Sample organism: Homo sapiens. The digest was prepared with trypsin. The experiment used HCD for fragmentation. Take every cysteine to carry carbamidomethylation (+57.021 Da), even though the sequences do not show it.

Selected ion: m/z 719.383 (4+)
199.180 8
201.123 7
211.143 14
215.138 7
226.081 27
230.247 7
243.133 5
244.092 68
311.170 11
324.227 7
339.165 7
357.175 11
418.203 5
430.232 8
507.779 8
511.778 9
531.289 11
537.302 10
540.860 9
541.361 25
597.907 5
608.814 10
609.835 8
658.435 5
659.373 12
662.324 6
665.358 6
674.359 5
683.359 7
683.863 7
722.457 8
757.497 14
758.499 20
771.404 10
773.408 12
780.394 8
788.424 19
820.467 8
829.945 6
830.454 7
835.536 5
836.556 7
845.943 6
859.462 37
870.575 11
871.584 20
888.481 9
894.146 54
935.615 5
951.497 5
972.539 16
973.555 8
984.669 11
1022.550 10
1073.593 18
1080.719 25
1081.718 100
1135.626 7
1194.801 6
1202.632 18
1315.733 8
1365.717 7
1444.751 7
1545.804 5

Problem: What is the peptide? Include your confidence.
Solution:
1) GHPDRLPLQMALTELETLAEKLNER [confident]

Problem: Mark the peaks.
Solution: internal-LPL (324.227), internal-LNE-H2O (339.165), internal-LNE (357.175), y3+ (418.203), y7++ (430.232), b9++ (507.779), y4+ (531.289), y9++ (537.302), b11++ (608.814), y5+ (659.373), b12++ (665.358), y6-NH3+ (771.404), b7+ (773.408), b14++ (780.394), y6+ (788.424), y14++ (829.945), y14++ isotope (830.454), y7+ (859.462), y23+++ (894.146), y8+ (972.539), y9+ (1073.593), y10+ (1202.632), y11+ (1315.733), y12+ (1444.751), y13+ (1545.804)

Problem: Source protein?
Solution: Rho guanine nucleotide exchange factor 10 (ARHGEF10, O15013), residues 584 to 608.

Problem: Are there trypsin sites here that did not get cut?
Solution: n = 2; after R5 and K21.

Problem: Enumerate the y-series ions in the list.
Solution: y3, y4, y5, y6, y7, y8, y9, y10, y11, y12, y13, y14 and y23.